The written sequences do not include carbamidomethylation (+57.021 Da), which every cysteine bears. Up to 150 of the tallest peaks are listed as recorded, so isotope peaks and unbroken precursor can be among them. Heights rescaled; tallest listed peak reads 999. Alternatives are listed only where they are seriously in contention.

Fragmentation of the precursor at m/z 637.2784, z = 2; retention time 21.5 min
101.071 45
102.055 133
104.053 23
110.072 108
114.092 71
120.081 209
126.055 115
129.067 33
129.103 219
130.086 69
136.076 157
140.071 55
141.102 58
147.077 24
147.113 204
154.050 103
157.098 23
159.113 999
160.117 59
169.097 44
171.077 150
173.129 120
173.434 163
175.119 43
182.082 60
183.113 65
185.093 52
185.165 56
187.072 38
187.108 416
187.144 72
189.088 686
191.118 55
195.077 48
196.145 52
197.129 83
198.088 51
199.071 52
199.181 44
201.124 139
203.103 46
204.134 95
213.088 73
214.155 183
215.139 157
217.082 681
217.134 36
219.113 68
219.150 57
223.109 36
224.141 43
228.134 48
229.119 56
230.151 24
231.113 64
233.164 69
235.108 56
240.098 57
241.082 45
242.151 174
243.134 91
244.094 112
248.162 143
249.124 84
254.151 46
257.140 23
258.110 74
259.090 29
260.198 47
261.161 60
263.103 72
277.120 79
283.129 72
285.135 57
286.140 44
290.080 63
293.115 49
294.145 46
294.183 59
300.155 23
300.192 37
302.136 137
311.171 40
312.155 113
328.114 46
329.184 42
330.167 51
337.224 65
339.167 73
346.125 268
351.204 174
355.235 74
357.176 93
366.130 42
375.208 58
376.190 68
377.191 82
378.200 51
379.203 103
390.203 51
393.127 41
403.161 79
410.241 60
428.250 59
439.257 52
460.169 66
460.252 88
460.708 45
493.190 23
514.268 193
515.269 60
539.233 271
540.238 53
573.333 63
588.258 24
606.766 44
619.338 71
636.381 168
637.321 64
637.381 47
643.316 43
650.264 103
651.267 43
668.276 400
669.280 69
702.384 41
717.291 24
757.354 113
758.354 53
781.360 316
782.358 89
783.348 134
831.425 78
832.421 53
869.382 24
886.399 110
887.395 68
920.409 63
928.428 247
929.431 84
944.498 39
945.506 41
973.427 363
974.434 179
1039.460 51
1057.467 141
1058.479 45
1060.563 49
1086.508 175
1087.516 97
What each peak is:
| m/z | ion |
|---|---|
| 147.113 | y1 +K |
| 248.162 | y2 +T |
| 379.203 | y3 +M |
| 539.233 | y4 +C |
| 668.276 | y5 +E |
| 781.360 | y6 +I |
| 928.428 | y7 +F |
| 1057.467 | y8 +E |
| 217.082 | b2 +SE |
| 346.125 | b3 +E |
| 493.190 | b4 +F |
| 129.103 | y1-H2O |
| 130.086 | y1-NH3 |
| 230.151 | y2-H2O |
| 650.264 | y5-H2O |
| 1039.460 | y8-H2O |
| 199.071 | b2-H2O |
| 328.114 | b3-H2O |
| 189.088 | a2 |
| 390.203 | EFI internal |
| 393.127 | CMT internal |
| 102.055 | imm. E |
| 104.053 | imm. M |
| 120.081 | imm. F |
| 540.238 | y4 iso1 |
| 651.267 | y5-H2O iso1 |
| 669.280 | y5 iso1 |
| 782.358 | y6 iso1 |
| 929.431 | y7 iso1 |
| 1058.479 | y8 iso1 |
First choice: SEEFIECMTK
Probability: 99%
Alternative assignments: nothing close
Modifications: only the fixed ones | Calculated mass: 1272.5366 Da | Mass error: +4.4 ppm | Cleavages seen: 8 of 9 | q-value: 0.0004 | Measured neutral mass: 1272.542 Da | Residues whose order the peaks leave open: S1-E2

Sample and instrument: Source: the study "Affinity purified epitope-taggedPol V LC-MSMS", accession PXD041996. Sample organism: Arabidopsis thaliana. Anti-FLAG affinity purification of Pol V from T87 cells, anion exchange, filter-aided urea/IAA processing, trypsin digestion; C18 nanoLC 60 min gradient, Q Exactive data-dependent top 10 HCD. The sample: strain: T87 cell line; material: cultured cells; genotype: stably expressing 3xFLAG-10xHis-NRPE1 and GFP; extract: anti-FLAG affinity purified Pol V complex; medium: JPL3 medium. Proteolysis was carried out with trypsin. For these measurements the instrument was Q Exactive and fragmentation was done by HCD.